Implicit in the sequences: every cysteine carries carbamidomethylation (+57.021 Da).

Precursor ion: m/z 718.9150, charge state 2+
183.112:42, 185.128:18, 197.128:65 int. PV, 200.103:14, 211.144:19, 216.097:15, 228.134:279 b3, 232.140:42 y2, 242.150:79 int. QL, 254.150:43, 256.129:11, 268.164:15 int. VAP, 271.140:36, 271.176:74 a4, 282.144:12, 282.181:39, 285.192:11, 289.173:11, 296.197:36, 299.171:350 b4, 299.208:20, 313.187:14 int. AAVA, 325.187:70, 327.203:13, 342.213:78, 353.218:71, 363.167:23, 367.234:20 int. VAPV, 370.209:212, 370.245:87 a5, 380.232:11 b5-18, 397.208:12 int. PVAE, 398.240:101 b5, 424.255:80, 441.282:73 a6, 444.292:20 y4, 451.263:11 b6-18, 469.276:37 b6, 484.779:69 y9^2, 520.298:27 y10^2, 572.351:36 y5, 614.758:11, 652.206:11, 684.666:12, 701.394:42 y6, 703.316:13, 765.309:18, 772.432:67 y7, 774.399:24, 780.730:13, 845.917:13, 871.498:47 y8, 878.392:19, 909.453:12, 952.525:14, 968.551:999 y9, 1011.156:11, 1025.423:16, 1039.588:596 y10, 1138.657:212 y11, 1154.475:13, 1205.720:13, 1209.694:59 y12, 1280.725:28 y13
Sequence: GVAAVAPVAEQLVGR [0.99]
Modifications: none
Error: +0.5 ppm
Matched intensity: 76%
Backbone bonds with an ion: 11 of 14
Protein match: AAA+ ATPase domain-containing protein (CTHT_0001250, G0RZ07)
Protein's organism: Chaetomium thermophilum
Residues the ladder does not order: G1-V2, L12-V13, G14-R15

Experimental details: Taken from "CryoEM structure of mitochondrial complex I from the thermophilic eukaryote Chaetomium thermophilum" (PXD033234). Species: Thermochaetoides thermophila. Sample conditions: material: purified mitochondrial complex I. The protein sample was treated with trypsin for digestion. Fragmentation by HCD; spectra measured on Orbitrap Fusion Lumos.